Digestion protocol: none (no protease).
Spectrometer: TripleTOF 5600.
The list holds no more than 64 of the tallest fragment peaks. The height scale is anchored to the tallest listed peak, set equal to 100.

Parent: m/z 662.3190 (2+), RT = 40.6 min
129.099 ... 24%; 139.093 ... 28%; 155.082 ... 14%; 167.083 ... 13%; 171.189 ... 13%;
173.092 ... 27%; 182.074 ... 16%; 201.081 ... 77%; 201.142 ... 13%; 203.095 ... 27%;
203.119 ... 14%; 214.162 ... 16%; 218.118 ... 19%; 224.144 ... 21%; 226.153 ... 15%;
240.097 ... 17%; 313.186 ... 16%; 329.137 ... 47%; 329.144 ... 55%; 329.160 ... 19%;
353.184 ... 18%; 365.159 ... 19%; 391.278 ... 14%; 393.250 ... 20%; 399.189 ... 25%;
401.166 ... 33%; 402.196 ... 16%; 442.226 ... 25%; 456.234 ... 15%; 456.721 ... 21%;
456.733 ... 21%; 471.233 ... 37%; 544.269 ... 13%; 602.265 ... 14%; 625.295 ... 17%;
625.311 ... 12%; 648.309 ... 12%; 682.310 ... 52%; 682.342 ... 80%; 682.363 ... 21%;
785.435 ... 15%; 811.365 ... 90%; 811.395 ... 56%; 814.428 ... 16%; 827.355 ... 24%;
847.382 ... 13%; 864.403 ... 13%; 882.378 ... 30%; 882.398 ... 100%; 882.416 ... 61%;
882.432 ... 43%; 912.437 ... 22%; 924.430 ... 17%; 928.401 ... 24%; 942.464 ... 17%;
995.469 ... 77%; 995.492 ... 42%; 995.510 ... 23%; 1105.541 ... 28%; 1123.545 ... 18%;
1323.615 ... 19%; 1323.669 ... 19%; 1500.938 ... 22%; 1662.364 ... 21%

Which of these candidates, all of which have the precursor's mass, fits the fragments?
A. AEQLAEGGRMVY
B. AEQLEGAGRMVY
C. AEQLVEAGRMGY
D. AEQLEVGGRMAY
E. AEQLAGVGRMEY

A (AEQLAEGGRMVY).

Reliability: 99%
Ions assigned: y1 (182.07); y5 (625.31); y6 (682.34); y7 (811.37); y8 (882.42); y9 (995.49); y10 (1123.55); b2 (201.08); b3 (329.14); b4 (442.23); b9 (912.44); b9 2+ (456.73); y8-H2O (864.40); y10-H2O (1105.54); b6-NH3 (625.30); b7-NH3 (682.31); a2 (173.09); precursor (1323.62); int QLA (313.19)